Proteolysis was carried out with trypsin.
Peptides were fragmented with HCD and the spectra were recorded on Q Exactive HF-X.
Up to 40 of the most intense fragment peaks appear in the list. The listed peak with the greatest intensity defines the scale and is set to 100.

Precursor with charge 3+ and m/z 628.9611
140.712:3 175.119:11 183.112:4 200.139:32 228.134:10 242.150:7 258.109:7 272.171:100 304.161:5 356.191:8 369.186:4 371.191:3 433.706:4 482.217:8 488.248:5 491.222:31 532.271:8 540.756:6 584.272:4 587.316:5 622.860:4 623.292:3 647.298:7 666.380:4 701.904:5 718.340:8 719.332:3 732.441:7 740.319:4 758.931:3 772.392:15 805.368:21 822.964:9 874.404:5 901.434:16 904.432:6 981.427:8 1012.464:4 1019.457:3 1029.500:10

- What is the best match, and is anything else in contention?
  HSRELNEDVSADVEER (prob. 99%)

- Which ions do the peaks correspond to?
  175.119 y1+, 304.161 y2+, 369.186 b6++, 433.706 b7++, 482.217 b8-H2O++, 491.222 b8++, 532.271 y4+, 540.756 b9++, 584.272 b10++, 623.292 precursor-NH3+++, 647.298 y5+, 718.340 y6+, 805.368 y7+, 874.404 y15++, 904.432 y8+, 981.427 b8+, 1019.457 y9+
Looks chimeric with: NLQEGQVTDPR (2+, m/z 628.82): 228.134 b2+, 272.171 y2+, 356.191 b3+, 488.248 y4+, 587.316 y5+, 772.392 y7+, 901.434 y8+, 1029.500 y9+